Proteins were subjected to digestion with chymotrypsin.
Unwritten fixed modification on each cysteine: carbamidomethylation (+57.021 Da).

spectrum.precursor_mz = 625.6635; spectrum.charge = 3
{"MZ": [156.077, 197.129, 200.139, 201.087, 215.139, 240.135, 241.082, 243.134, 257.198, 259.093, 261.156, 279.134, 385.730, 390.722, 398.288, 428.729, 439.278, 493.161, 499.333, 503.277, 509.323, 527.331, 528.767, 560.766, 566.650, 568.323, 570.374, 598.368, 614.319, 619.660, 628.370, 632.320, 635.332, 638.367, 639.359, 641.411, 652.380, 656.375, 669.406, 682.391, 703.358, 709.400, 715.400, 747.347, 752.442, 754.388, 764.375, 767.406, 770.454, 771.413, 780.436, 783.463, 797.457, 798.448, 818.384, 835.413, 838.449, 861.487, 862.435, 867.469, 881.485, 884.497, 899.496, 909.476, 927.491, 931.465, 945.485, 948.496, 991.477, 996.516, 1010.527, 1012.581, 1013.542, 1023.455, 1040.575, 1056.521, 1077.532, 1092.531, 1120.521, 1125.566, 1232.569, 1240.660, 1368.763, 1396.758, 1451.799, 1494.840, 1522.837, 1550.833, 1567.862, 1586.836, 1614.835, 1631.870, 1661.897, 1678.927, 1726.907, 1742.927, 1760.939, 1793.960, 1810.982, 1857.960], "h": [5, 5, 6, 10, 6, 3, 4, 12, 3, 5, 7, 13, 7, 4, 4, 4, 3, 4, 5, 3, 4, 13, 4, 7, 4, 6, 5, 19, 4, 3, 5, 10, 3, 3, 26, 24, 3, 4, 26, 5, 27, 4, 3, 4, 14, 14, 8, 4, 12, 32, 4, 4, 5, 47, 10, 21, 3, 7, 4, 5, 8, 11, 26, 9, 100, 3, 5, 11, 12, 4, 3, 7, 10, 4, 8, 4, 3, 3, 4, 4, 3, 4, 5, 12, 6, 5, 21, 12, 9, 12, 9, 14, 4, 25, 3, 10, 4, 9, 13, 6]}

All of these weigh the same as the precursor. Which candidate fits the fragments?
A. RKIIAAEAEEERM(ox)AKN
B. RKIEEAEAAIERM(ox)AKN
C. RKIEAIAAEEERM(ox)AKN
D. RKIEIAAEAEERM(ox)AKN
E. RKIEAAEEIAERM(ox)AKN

Pick E, RKIEAAEEIAERM(ox)AKN. Count of matched b and y ions: 8 for A, 13 for B, 10 for C, 9 for D and 17 for E.

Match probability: 0.99
Fragment assignments: 261.16: y2, 390.72: b7-H2O^2+, 398.29: b3, 499.33: a4, 503.28: RM(ox)AK internal, 509.32: b4-H2O, 527.33: b4, 570.37: a5, 598.37: b5, 619.66: precursor-H2O^3+, 635.33: y5, 641.41: a6, 652.38: b6-NH3, 669.41: b6, 747.35: y6-NH3, 764.38: y6, 770.45: a7, 771.41: y7-CH4SO, 780.44: b7-H2O, 798.45: b7, 818.38: y7-NH3, 835.41: y7, 884.50: y8-CH4SO, 899.50: a8, 909.48: b8-H2O, 927.49: b8, 931.47: y8-NH3, 948.50: y8, 1012.58: a9, 1013.54: y9-CH4SO, 1040.58: b9, 1077.53: y9, 1240.66: b11, 1368.76: a12, 1396.76: b12, 1550.83: b14-CH4SO, 1586.84: a14, 1614.84: b14, 1678.93: b15-CH4SO, 1742.93: b15